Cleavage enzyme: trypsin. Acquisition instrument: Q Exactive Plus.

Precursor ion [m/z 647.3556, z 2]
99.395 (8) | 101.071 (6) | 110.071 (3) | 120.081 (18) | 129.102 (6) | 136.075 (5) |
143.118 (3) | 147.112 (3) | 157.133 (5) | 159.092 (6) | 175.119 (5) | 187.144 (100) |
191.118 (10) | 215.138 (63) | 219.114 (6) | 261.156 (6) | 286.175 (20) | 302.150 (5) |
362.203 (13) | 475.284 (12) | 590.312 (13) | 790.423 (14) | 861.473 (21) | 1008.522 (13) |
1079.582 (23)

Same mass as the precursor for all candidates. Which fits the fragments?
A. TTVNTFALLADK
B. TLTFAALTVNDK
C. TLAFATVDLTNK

TLAFATVDLTNK, option C. Compare the matched b and y ions: 1 for A, 3 for B and 11 for C.

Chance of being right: 0.99
Identified fragments: imm(F) (120.081), y1-H2O (129.102), y1 (147.112), a2 (187.144), internal-AF-CO (191.118), b2 (215.138), internal-AF (219.114), y2 (261.156), b3 (286.175), y3 (362.203), y4 (475.284), y5 (590.312), y7 (790.423), y8 (861.473), y9 (1008.522), y10 (1079.582)